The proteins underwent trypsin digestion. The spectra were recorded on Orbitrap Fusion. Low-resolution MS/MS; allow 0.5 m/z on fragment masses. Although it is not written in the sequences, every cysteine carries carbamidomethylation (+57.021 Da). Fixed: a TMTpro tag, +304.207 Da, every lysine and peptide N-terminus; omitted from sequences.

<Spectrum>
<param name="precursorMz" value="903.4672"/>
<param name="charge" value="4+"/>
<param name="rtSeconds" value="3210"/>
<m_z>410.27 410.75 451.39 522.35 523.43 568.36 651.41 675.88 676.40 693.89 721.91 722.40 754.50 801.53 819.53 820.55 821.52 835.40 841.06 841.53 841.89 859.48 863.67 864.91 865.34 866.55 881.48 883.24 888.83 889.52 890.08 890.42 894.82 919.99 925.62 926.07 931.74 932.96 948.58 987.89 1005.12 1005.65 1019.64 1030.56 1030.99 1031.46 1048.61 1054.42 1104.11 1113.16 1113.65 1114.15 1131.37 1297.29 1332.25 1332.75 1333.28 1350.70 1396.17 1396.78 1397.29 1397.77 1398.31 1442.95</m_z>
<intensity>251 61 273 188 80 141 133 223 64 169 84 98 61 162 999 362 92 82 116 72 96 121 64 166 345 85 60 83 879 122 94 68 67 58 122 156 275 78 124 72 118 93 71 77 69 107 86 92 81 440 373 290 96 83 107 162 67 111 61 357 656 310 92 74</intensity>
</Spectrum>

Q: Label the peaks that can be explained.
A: y1 451.39; y2 522.35; y3 651.41; y4 722.40; y5 819.53; y5 2+ 410.27; y6 948.58; y7 1019.64; y11 2+ 693.89; y16 2+ 1131.37; y16 3+ 754.50; b11 1350.70; b11 2+ 675.88; b14 2+ 1005.12; b15 2+ 1048.61; b16 2+ 1113.16; b21 2+ 1332.25; b22 2+ 1396.78; y5-H2O 801.53; b13-H2O 2+ 931.74; b16-H2O 2+ 1104.11; y2 iso1 523.43; y5 iso1 820.55

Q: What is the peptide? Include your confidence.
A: AEGAATEEEGTPKESEPQAAAEPAEAK - 99%

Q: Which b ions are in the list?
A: b11, b14, b15, b16, b21 and b22.

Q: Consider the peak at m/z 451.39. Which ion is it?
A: The annotation at m/z 451.39 is y1, which stands for the last residue (K), charge 1+.